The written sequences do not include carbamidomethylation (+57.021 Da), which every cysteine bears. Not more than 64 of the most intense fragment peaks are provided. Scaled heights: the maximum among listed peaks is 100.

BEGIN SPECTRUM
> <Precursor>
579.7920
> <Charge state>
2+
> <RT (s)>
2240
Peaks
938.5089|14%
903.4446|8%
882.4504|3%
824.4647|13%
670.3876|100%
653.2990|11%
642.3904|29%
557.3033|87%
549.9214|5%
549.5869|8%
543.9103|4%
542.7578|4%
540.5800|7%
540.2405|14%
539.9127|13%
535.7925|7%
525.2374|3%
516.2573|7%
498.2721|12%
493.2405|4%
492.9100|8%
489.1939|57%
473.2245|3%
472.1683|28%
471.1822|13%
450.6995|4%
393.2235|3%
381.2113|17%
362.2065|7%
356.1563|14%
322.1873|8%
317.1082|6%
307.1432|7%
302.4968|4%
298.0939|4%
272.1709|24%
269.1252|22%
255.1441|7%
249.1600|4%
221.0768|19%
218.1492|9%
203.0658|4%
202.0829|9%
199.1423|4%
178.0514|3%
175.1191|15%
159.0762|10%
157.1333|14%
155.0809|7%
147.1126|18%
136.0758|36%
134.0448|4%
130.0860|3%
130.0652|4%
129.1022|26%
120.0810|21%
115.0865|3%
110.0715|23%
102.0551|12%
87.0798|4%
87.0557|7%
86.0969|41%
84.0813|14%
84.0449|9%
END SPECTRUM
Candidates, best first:
1. GRTLEIPGNSD: confident, 99%
Modified residues: none
Intensity explained: 54%
Cleavages seen: 5 of 10
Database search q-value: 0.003
Observed mass: 1157.569 Da
Specificity: one end was not made by the enzyme
Order not shown by the fragments: G1-E5, P7-G8
Identified fragments: b6 (670.3876); b5 (557.3033); y5 (489.1939); immonium L/I (86.0969); a6 (642.3904); y5-NH3 (472.1683); internal PGN (269.1252); y2 (221.0768); b9 (938.5089); internal PGNS (356.1563); b8 (824.4647); y5-H2O (471.1822); immonium E (102.0551); internal NS (202.0829); immonium E-H2O (84.0449); immonium N (87.0557); internal PG (155.0809); y3-H2O (317.1082); y1 (134.0448); y2-H2O (203.0658)

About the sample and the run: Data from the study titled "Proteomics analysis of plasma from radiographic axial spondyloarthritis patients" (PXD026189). Organism of origin: Homo sapiens. Experimental condition: material: depleted plasma; time: baseline; treatment: none (pre-treatment); clinical group: axial spondyloarthritis, responder. The digestion used trypsin. Instrument used: Q Exactive HF.